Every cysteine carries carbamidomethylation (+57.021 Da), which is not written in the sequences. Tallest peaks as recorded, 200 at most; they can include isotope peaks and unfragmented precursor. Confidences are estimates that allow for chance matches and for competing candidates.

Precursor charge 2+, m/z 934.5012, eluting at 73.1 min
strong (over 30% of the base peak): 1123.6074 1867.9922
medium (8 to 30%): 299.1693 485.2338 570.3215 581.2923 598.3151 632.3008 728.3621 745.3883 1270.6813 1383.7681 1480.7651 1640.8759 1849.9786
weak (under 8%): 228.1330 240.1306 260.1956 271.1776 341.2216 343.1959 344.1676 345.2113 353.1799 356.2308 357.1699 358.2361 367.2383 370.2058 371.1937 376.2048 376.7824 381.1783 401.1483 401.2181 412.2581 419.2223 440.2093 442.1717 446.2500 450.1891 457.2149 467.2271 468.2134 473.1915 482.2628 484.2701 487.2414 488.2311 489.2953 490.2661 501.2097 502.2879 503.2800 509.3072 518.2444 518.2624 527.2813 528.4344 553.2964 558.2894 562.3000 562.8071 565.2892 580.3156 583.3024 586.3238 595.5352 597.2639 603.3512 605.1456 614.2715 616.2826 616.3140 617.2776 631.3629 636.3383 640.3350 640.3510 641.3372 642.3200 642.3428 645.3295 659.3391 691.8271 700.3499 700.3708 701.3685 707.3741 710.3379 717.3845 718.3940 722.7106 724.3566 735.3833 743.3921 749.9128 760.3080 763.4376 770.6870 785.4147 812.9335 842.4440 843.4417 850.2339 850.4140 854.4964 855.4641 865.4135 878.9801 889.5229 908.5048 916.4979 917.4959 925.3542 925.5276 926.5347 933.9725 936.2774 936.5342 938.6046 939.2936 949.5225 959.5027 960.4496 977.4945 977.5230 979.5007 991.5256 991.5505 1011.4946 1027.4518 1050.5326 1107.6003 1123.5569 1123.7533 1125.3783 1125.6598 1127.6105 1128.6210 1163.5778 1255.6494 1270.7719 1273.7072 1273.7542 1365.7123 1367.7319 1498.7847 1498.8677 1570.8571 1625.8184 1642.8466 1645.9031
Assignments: 1867.9922 = precursor, 1123.6074 = y10, 598.3151 = b6, 745.3883 = b7, 485.2338 = b5, 1270.6813 = y11, 1640.8759 = y15, 570.3215 = a6, 728.3621 = b7-17, 1480.7651 = y13-18, 299.1693 = b3, 581.2923 = b6-17, 1383.7681 = y12, 370.2058 = b4, 371.1937 = int. IAAD, 1498.7847 = y13, 553.2964 = y10-18^2, 785.4147 = y14^2, 228.1330 = b2, 724.3566 = y6-17, 353.1799 = b4-17, 503.2800 = y4, 468.2134 = b5-17, 640.3350 = y5, 271.1776 = a3, 749.9128 = y13^2, 580.3156 = b6-18, 842.4440 = b8, 260.1956 = y2, 467.2271 = b5-18, 843.4417 = b8 iso1, 1127.6105 = b11, 562.3000 = y10^2, 1128.6210 = b11 iso1, 1365.7123 = b13
Candidate peptides:
1) NIAADLFPTALTHNEIK	almost certain
Modified residues: none
Theoretical neutral mass: 1866.9840 Da
Mass error: +2.1 ppm
Matched intensity: 62%
Backbone bonds with an ion: 11 of 16
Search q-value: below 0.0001
Protein: GAF domain-containing protein (SAMN05444388_102503, A0A1M5JFY3)
Residues: 71-87
Protein's organism: Flavobacterium johnsoniae
Order taken from the database: N1-I2, T9-L11, N14-E15, I16-K17

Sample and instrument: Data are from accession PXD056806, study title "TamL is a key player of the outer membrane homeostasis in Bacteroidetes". Material from Flavobacterium johnsoniae was analysed. The sample: medium: CYE medium. Digestion enzyme: trypsin. Acquisition instrument: timsTOF Pro.